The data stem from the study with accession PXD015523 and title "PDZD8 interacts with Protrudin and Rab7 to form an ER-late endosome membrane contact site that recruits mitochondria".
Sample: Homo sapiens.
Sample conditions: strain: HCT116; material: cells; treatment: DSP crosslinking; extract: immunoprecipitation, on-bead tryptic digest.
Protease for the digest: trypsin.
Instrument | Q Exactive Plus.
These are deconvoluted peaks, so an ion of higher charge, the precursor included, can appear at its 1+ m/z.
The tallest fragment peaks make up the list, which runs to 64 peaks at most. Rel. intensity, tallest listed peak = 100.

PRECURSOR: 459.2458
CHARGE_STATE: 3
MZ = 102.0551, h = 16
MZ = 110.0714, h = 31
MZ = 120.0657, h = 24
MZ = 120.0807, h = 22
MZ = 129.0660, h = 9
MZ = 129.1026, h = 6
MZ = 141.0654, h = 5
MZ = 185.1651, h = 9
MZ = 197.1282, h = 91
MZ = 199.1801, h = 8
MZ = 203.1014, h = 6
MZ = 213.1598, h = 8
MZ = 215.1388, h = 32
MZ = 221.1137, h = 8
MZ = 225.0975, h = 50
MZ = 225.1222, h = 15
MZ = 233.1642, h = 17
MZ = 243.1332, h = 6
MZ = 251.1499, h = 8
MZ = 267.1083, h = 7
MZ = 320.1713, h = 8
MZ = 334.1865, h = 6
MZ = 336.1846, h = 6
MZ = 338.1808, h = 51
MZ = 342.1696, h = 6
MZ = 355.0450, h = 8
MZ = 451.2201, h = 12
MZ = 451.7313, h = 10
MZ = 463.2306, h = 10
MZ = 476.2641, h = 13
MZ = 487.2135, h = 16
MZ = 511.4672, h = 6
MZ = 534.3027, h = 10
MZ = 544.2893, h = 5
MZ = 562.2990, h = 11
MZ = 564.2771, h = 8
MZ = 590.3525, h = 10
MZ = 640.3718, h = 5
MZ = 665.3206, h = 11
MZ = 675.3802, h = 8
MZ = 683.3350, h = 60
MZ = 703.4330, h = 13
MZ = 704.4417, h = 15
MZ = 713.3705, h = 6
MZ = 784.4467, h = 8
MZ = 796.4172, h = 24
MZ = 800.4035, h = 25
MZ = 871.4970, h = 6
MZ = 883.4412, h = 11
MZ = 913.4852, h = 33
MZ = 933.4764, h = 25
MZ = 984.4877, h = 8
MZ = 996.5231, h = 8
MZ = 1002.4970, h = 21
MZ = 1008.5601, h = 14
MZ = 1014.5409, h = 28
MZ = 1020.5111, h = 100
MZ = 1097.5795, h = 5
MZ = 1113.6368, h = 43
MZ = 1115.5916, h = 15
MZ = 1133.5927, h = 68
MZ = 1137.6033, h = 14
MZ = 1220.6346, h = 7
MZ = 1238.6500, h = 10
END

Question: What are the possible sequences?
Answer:
- ELISHLPVHETT (99%)

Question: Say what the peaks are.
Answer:
* 102.06 = a1
* 110.07 = Imm-H
* 120.07 = y1
* 197.13 = internal-PV
* 203.10 = y2-H2O
* 215.14 = a2
* 221.11 = y2
* 225.10 = internal-SH
* 225.12 = b2-H2O
* 243.13 = b2
* 251.15 = internal-HL
* 267.11 = internal-HE
* 320.17 = internal-ISH-H2O
* 334.19 = internal-PVH
* 338.18 = internal-ISH
* 342.17 = y6²⁺
* 463.23 = internal-PVHE
* 487.21 = y4
* 562.30 = b5-H2O
* 564.28 = internal-PVHET
* 665.32 = y6-H2O
* 675.38 = b6-H2O
* 683.34 = y6
* 796.42 = y7
* 871.50 = b8-H2O
* 933.48 = y8
* 1002.50 = y9-H2O
* 1008.56 = b9-H2O
* 1020.51 = y9
* 1115.59 = y10-H2O
* 1133.59 = y10
* 1137.60 = b10-H2O
* 1238.65 = b11-H2O

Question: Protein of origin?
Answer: Zinc finger protein 639 (ZNF639, Q9UID6), residues 474 to 485.

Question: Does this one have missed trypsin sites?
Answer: No missed cleavages.

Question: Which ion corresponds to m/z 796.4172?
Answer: The m/z 796.4172 peak is y7, meaning the last 7 residues (LPVHETT), charge 1+.